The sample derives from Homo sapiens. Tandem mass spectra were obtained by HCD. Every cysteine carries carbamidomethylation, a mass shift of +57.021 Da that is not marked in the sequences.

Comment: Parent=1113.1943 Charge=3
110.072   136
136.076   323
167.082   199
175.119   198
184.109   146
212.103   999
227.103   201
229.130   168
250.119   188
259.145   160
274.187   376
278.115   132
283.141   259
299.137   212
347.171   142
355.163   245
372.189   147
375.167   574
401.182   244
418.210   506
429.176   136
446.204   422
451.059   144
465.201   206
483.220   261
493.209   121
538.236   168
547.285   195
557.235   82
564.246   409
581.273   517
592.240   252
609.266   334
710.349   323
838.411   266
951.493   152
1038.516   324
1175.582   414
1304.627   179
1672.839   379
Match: APNYYPNSFGAPEQQPSALEHSIQYSGEVR via the M+1 peak
ID confidence: 0.90
PTMs: none
Monoisotopic mass: 3335.5483 Da
Explained intensity: 80%
Residues the ladder does not order: A1-N3, P6-Q15, P16-L19, S26-E28
Interpreted peaks: Imm-H = 110.07, Imm-Y = 136.08, y1 = 175.12, internal-PN-CO = 184.11, internal-PN = 212.10, internal-PE = 227.10, internal-NY-CO = 250.12, y2 = 274.19, internal-NY = 278.12, b3 = 283.14, internal-PNS = 299.14, internal-PEQ = 355.16, internal-PNY = 375.17, a4 = 418.21, b4-NH3 = 429.18, b4 = 446.20, internal-PEQQ = 483.22, y5 = 547.29, a5 = 581.27, b5-NH3 = 592.24, b5 = 609.27, y6 = 710.35, y7 = 838.41, y8 = 951.49, y9 = 1038.52, y10 = 1175.58, y11 = 1304.63, y15 = 1672.84